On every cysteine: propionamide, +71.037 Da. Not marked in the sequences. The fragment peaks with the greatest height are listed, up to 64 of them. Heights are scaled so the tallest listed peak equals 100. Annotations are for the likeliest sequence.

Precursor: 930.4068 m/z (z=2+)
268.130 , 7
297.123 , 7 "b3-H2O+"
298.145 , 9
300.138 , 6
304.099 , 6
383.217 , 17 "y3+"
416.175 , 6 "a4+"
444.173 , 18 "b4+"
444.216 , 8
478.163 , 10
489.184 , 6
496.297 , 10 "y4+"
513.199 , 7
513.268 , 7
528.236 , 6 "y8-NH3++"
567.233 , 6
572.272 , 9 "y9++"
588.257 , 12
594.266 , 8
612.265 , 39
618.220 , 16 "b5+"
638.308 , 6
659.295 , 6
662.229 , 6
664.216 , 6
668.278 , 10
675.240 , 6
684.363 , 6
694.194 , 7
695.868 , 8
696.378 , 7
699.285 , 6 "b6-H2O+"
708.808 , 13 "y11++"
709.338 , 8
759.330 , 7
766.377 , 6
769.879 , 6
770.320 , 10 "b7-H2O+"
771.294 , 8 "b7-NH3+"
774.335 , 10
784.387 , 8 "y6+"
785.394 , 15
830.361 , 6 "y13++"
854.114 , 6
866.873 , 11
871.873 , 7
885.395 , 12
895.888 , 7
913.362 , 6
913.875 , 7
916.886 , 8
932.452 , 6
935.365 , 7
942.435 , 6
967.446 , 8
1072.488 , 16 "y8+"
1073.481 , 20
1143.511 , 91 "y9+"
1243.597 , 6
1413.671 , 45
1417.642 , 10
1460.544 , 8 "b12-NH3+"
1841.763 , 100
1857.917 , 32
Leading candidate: EANECVACNCNLHAR
Confidence: secure
Theoretical neutral mass: 1858.7873 Da; Share of listed intensity explained: 32%; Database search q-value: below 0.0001; Taxon: Homo sapiens; Precursor neutral mass: 1858.799 Da; Residues whose order the peaks leave open: E1-A2, N3-E4, C8-N9, C10-N11, H13-R15

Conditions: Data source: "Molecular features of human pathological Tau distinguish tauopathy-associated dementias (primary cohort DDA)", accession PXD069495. The biological source of the sample is Homo sapiens. Conditions of this sample: material: cerebral cortex; clinical group: Alzheimer disease; extract: sarkosyl-insoluble fraction. The proteins had been digested by trypsin. MS/MS acquired on timsTOF Pro.